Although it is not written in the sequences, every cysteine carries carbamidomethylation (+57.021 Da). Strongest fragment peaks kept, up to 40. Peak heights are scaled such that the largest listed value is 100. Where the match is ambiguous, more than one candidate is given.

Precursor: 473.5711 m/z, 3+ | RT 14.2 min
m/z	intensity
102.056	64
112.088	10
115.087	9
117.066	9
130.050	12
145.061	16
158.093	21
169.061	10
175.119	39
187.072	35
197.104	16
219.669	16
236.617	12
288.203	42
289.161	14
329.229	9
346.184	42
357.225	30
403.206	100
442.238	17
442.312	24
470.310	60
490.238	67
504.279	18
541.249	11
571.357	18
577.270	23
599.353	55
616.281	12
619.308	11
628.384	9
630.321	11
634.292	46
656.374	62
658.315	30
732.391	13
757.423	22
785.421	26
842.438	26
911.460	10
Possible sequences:
#1 RSLLEGEGSSGGGGR 0.99
PTMs: none | Monoisotopic mass: 1417.6910 Da | Explained intensity: 81% | Backbone bonds with an ion: 11 of 14 | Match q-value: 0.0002 | Organism: Homo sapiens | Residues whose order the peaks leave open: R1-L3
Peak assignments: 175.12 = y1, 289.16 = y3, 346.18 = y4, 403.21 = y5, 490.24 = y6, 577.27 = y7, 634.29 = y8, 357.23 = b3, 470.31 = b4, 599.35 = b5, 656.37 = b6, 785.42 = b7, 842.44 = b8, 158.09 = y1-NH3, 236.62 = y6-H2O(2+), 616.28 = y8-H2O, 911.46 = b9-H2O, 329.23 = a3, 442.31 = a4, 571.36 = a5, 628.38 = a6, 757.42 = a7, 117.07 = internal GS-CO, 145.06 = internal GS, 169.06 = internal EG-H2O, 187.07 = internal EG, 102.06 = immonium E, 112.09 = immonium R-NH3

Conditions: In terms of species, the sample is from Toxoplasma gondii RH. The sample: strain: RH TIR1; material: tachyzoites grown in human foreskin fibroblasts; genotype: VMP1 auxin-inducible degron, HA-tagged; treatment: no auxin (IAA); time: 48 h post-infection; extract: anti-HA immunoprecipitate. Proteolysis was carried out with trypsin. Acquired on Q Exactive HF with HCD.